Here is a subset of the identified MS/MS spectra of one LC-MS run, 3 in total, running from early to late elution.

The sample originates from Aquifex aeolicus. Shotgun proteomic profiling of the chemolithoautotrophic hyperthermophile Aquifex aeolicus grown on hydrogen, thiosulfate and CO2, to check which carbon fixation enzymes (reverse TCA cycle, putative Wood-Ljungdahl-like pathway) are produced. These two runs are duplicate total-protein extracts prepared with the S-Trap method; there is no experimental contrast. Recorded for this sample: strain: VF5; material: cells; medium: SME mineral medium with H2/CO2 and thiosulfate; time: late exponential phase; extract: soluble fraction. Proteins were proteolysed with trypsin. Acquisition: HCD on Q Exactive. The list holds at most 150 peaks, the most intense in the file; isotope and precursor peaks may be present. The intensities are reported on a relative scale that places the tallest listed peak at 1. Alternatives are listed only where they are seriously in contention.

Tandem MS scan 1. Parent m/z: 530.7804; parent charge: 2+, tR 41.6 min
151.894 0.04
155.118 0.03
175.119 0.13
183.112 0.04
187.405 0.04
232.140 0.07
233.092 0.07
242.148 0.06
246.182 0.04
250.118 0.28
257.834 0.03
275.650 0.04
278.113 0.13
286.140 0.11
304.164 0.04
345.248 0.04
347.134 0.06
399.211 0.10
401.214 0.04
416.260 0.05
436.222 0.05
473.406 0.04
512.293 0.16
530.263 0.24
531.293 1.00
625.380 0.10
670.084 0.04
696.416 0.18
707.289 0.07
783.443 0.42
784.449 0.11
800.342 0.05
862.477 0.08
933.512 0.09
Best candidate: NYSAIISHR
Assignment confidence: 0.99
Assigned peaks: 175.119: y1; 399.211: y3; 512.293: y4; 625.380: y5; 696.416: y6; 783.443: y7; 278.113: b2; 347.134: b3-H2O; 250.118: a2; 784.449: y7 iso1

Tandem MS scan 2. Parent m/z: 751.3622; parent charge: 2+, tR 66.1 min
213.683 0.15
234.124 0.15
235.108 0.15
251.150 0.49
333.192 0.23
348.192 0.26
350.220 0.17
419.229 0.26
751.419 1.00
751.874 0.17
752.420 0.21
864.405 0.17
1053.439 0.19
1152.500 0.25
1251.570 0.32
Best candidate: LHVVNEEEFEEK
Assignment confidence: 0.90
Assigned peaks: 1053.439: y8; 1152.500: y9; 1251.570: y10; 251.150: b2; 350.220: b3

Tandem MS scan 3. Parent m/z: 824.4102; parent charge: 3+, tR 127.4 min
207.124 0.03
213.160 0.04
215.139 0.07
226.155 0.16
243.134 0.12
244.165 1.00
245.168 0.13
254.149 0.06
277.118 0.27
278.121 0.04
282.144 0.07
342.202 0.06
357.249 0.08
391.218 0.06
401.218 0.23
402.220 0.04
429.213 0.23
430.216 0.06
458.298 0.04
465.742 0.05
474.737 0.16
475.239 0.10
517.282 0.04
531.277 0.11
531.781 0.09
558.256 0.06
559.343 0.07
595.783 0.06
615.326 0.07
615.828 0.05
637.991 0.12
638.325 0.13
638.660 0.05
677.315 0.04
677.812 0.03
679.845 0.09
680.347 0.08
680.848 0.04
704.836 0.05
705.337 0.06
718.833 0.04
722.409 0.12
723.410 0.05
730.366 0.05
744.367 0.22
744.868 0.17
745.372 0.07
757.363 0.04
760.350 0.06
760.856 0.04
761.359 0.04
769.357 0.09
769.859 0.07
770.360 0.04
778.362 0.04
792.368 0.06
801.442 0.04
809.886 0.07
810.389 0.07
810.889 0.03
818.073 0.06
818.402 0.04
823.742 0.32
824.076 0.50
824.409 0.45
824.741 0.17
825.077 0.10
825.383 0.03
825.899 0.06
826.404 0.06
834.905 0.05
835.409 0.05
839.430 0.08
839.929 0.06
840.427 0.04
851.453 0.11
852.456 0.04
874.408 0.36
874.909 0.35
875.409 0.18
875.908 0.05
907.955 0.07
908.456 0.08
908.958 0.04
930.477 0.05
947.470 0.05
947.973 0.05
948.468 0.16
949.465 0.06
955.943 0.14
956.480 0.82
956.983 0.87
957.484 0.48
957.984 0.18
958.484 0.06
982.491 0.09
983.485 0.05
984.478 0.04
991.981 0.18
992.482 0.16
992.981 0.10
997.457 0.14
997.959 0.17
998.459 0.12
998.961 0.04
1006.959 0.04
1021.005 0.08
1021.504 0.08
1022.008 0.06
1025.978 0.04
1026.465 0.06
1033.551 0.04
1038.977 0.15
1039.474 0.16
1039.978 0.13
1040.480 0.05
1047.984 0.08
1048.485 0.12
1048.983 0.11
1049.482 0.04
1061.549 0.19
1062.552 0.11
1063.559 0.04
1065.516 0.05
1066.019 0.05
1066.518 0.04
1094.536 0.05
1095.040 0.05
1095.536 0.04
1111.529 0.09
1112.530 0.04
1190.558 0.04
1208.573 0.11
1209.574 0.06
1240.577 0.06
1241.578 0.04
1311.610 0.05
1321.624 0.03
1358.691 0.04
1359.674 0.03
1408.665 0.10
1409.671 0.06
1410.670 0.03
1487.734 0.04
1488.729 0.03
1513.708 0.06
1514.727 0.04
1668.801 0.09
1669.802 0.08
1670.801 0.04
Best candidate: ELVFPVIC(cam)PHAPYTC(cam)SPNTLR
Assignment confidence: 0.90
Assigned peaks: 474.737: y8 2+; 1111.529: y9; 1208.573: y10; 1513.708: y13; 757.363: y13 2+; 991.981: y17 2+; 1065.516: y18 2+; 243.134: b2; 342.202: b3; 1190.558: y10-H2O; 595.783: y10-H2O 2+; 215.139: a2; 824.409: precursor 3+; 475.239: y8 2+ iso1; 824.741: precursor 3+ iso1; 825.077: precursor 3+ iso2; 992.482: y17 2+ iso1; 992.981: y17 2+ iso2; 1066.019: y18 2+ iso1; 1066.518: y18 2+ iso2; 1112.530: y9 iso1; 1209.574: y10 iso1